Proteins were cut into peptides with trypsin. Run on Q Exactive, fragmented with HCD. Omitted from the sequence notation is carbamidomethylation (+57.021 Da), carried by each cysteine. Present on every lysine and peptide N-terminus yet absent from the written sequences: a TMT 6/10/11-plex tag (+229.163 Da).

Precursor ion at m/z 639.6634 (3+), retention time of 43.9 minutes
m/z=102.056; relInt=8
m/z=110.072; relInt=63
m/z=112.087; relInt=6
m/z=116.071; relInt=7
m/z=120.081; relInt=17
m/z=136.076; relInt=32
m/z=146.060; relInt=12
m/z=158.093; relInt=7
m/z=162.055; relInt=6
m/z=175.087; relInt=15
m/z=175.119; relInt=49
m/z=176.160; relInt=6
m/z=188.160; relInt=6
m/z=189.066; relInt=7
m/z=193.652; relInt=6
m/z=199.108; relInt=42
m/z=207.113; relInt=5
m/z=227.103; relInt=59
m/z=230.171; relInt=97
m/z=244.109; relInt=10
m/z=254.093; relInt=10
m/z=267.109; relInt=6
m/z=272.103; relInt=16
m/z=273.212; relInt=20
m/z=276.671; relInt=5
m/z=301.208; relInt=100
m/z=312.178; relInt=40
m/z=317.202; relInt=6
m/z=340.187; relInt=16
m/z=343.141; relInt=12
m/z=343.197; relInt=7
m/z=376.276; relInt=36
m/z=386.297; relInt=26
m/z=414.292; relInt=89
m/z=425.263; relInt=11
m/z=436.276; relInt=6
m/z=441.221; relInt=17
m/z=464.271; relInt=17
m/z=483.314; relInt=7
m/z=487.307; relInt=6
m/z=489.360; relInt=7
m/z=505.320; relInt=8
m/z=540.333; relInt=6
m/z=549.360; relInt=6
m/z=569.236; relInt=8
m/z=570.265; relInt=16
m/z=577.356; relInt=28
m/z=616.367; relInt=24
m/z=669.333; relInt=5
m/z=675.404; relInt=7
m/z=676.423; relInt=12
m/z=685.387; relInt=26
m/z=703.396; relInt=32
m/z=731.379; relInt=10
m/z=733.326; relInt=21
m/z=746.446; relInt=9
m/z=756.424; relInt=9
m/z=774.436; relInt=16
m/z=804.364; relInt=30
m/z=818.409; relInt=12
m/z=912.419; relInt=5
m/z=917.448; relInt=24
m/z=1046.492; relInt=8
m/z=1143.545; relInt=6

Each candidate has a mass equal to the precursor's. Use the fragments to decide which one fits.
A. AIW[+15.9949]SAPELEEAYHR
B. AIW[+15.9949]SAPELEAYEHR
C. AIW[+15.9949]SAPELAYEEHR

The answer is C.

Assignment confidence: 90%
Marked peaks:
175.119: y1
312.178: y2
441.221: y3
570.265: y4
733.326: y5
804.364: y6
917.448: y7
1046.492: y8
1143.545: y9
301.208: b1
414.292: b2
616.367: b3
703.396: b4
774.436: b5
158.093: y1-NH3
685.387: b4-H2O
756.424: b5-H2O
273.212: a1
386.297: a2
675.404: a4
199.108: internal PE-CO
227.103: internal PE
267.109: internal EH
340.187: internal PEL
102.056: immonium E
110.072: immonium H
112.087: immonium R-NH3
136.076: immonium Y
230.171: whole tag